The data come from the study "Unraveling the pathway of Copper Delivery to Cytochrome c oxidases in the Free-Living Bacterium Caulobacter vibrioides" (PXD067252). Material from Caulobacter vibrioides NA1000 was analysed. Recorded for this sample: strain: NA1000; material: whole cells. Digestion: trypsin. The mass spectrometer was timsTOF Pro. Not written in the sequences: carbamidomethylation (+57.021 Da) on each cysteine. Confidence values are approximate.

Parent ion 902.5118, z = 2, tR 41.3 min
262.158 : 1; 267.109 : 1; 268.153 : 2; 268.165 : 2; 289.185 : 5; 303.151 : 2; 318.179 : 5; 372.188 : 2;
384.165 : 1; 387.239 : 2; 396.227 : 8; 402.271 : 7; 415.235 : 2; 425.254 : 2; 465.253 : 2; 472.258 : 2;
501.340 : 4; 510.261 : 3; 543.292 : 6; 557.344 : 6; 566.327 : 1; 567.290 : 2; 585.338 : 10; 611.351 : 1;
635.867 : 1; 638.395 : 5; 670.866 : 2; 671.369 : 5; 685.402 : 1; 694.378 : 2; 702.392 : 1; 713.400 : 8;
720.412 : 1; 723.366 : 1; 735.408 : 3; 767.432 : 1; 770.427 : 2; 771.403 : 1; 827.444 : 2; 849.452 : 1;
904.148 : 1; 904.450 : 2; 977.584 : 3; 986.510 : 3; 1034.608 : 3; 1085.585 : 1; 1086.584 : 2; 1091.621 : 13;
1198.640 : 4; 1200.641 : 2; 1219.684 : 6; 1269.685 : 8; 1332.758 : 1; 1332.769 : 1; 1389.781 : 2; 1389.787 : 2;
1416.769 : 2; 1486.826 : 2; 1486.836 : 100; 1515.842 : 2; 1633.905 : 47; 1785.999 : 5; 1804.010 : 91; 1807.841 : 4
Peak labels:
289.185 y3 +AAK
402.271 y4 +I
501.340 y5 +V
638.395 y6 +H
767.432 y7 +E
977.584 y9 +PL
1034.608 y10 +G
1091.621 y11 +G
1219.684 y12 +Q
1332.758 y13 +L
1389.787 y14 +G
1486.836 y15 +P
1633.905 y16 +F
318.179 b3 +AVF
415.235 b4 +P
472.258 b5 +G
585.338 b6 +L
713.400 b7 +Q
770.427 b8 +G
827.444 b9 +G
1515.842 b15
735.408 y15-NH3++
387.239 a4
557.344 a6
685.402 a7
1804.010 prec
267.109 int EH
268.165 int PGL
396.227 int PGLQ
Plausible peptides: {"AVFPGLQGGPLEHVIAAK": 0.99}
Calculated mass: 1803.0043 Da
Mass error: +2.6 ppm
Source protein: Serine hydroxymethyltransferase (glyA, Q9A8J6)
Observed mass: 1803.009 Da